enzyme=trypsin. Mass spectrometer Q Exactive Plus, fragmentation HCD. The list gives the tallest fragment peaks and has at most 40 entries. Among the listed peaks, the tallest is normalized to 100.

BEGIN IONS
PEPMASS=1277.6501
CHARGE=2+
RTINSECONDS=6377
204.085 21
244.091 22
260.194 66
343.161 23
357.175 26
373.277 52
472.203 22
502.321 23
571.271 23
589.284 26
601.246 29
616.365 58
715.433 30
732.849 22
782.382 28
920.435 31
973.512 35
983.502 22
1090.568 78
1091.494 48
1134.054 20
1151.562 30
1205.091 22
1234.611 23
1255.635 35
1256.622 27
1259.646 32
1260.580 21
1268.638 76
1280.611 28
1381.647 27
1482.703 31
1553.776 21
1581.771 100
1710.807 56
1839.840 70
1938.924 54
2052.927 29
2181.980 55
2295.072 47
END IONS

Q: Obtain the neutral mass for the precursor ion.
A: (m/z − 1.00728) × 2 = 2553.286 Da.

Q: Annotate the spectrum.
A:
260.194  y2 +LK
373.277  y3 +I
502.321  y4 +E
616.365  y5 +N
715.433  y6 +V
973.512  y8 +EE
983.502  y17²⁺
1090.568  y19²⁺ +LT
589.284  b6
1151.562  b11
1280.611  b12 +E
1381.647  b13 +T
1482.703  b14 +T
1581.771  b15 +V
1710.807  b16 +E
1839.840  b17 +E
920.435  b17²⁺
1938.924  b18 +V
2052.927  b19 +N
2181.980  b20 +E
1091.494  b20²⁺
2295.072  b21 +I
571.271  b6-H2O
732.849  b14-H2O²⁺
782.382  b15-H2O²⁺
1553.776  a15
1268.638  precursor-H2O²⁺
244.091  internal-NE
343.161  internal-EVN
357.175  internal-NEI
472.203  internal-EEVN

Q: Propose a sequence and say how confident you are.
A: SATDLTFTASRETTVEEVNEILK (firm)